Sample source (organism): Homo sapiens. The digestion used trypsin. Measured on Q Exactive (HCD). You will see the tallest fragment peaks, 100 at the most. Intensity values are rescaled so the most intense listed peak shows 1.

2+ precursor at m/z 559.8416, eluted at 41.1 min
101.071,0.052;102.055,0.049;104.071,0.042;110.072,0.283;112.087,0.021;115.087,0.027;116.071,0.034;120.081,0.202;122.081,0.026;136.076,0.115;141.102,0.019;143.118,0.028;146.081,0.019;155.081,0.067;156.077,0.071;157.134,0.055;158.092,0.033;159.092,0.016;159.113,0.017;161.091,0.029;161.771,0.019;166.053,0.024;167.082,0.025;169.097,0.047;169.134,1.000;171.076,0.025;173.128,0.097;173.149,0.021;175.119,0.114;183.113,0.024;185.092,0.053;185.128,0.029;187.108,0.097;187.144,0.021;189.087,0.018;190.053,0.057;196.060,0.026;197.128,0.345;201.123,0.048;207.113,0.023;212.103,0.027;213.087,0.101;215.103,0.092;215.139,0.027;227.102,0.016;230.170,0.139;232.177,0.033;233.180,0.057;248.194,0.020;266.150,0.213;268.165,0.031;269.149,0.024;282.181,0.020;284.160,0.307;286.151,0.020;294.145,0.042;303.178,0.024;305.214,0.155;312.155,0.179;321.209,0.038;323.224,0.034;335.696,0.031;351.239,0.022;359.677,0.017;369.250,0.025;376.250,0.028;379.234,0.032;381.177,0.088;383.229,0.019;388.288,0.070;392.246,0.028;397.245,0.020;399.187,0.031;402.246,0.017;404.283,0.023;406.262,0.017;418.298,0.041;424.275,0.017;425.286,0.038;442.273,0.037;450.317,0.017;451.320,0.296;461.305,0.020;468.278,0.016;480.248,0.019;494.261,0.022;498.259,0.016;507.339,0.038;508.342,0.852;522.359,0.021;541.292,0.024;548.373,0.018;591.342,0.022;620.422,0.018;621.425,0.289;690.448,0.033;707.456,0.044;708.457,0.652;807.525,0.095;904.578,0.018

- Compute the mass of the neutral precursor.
  Mass (neutral) 1117.669 Da, computed as (m/z − 1.00728) × 2.

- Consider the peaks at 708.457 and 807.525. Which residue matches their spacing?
  They sit 99.068 apart, and that matches valine (V) (residue mass 99.068).

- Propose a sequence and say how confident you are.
  * VDPVSLGK[TMTpro] | confident, 99%

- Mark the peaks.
  a2 187.108, b2 215.103, a3 284.160, b3-18 294.145, tag ion 305.214, b3 312.155, int(PVSL) 397.245, int(DPVS) 399.187, y1 451.320, b5-18 480.248, b5 498.259, y2 508.342, y3 621.425, y4-18 690.448, y4 708.457, y5 807.525, y6 904.578

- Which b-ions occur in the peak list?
  b2, b3 and b5.

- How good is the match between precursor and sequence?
  From the calculated m/z, 559.8407, an error of +1.7 ppm follows.

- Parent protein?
  G protein-regulated inducer of neurite outgrowth 1 (GPRIN1, Q7Z2K8), residues 416 to 423.